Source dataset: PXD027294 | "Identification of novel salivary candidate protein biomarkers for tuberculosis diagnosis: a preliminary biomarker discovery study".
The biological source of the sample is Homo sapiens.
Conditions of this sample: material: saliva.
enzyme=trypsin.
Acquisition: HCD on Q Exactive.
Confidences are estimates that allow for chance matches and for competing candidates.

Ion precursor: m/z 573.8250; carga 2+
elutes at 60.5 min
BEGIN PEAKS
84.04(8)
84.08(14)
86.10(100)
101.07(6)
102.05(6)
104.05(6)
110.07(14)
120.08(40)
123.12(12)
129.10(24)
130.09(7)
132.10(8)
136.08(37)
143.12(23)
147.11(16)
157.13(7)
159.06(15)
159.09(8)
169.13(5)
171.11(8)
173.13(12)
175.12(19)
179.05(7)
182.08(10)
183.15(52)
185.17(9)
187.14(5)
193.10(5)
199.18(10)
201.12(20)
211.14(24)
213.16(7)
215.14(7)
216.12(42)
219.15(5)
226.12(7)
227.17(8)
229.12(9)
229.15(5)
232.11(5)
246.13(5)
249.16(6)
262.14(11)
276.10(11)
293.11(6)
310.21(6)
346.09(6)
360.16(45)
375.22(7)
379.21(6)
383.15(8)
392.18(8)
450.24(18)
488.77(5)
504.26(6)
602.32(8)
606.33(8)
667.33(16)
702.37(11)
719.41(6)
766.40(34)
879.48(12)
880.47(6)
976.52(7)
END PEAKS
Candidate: GIPIVYELDK
Match confidence: very high
Mods: none | Calculated monoisotopic mass: 1145.6332 Da | Neutral mass: 1145.635 Da | Order not shown by the fragments: G1-I2
Interpreted peaks: y1 = 147.11, y2 = 262.14, y3 = 375.22, y4 = 504.26, y5 = 667.33, y6 = 766.40, y7 = 879.48, y8 = 976.52, y8²⁺ = 488.77, b2 = 171.11, y1-H2O = 129.10, y1-NH3 = 130.09, a2 = 143.12, internal-PIV = 310.21, internal-VYE = 392.18, internal-PIVYE = 602.32, E-H2O immonium = 84.04, K-NH3 immonium = 84.08, L/I immonium = 86.10, E immonium = 102.05, Y immonium = 136.08